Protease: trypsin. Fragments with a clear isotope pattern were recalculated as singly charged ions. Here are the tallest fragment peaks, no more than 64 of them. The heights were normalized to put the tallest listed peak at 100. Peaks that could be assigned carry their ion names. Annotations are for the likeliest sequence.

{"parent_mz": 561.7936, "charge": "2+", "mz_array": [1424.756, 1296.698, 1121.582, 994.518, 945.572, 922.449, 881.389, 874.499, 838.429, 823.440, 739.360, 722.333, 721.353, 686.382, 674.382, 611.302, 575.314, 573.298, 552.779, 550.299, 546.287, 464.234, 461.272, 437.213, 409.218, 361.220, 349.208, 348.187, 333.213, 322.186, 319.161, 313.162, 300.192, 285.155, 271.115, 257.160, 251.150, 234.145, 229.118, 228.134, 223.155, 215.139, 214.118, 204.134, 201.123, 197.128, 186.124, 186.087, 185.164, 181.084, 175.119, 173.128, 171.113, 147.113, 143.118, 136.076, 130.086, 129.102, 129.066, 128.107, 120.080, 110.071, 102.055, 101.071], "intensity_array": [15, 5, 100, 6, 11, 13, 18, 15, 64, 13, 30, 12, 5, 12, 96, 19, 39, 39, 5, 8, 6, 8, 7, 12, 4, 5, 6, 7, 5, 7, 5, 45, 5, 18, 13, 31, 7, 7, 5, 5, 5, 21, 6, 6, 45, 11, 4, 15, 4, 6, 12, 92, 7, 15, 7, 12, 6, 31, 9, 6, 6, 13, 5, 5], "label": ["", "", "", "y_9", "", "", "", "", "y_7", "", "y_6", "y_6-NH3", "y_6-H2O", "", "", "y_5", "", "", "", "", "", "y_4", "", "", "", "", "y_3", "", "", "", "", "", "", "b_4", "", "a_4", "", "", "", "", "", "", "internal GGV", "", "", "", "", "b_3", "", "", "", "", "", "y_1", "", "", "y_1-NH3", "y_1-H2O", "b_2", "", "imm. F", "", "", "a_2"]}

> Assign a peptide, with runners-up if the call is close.
AGGVVQFDTTK
Certainty: confident

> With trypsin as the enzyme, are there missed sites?
It has none.

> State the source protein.
Topless-related protein 4-like isoform X1 (LOC104248778, A0A1U7YN42, Nicotiana sylvestris), residues 604 to 614 (shared; other genes: 2).